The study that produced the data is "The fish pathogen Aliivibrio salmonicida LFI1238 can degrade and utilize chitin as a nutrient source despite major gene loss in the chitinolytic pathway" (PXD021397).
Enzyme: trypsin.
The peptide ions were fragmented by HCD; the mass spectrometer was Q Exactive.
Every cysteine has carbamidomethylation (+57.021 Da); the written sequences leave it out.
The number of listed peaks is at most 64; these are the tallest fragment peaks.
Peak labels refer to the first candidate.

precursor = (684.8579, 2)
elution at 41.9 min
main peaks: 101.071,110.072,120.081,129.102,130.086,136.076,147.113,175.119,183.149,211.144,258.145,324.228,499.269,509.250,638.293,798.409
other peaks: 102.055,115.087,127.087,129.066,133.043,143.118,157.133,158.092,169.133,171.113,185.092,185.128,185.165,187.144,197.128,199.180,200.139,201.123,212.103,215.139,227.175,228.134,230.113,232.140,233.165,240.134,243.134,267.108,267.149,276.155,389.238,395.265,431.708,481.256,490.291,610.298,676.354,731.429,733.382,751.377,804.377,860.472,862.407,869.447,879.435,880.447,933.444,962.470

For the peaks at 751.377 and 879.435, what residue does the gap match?
The separation is 128.058, consistent with glutamine (Q) at residue mass 128.059.

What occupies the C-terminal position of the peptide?
Lysine (K).

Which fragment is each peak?
147.113 y(1) +K; 276.155 y(2) +E; 389.238 y(3) +L; 490.291 y(4) +T; 731.429 y(6) +IQ; 860.472 y(7) +E; 499.269 y(8)²⁺ +H; 509.250 b(4); 638.293 b(5) +E; 751.377 b(6) +I; 879.435 b(7) +Q; 129.102 y(1)-H2O; 130.086 y(1)-NH3; 258.145 y(2)-H2O; 862.407 b(7)-NH3; 431.708 b(7)-NH3²⁺; 962.470 b(8)-H2O; 481.256 a(4); 610.298 a(5); 676.354 precursor-NH3²⁺; 187.144 int. TL-CO; 197.128 int. TL-H2O; 212.103 int. QT-H2O; 215.139 int. TL; 230.113 int. QT; 243.134 int. EI; 267.108 int. HE; 101.071 imm Q; 102.055 imm E; 110.072 imm H; 120.081 imm F

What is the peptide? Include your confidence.
1. (pyro)-QFLHEIQTLEK: 0.90

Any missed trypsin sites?
Zero missed sites.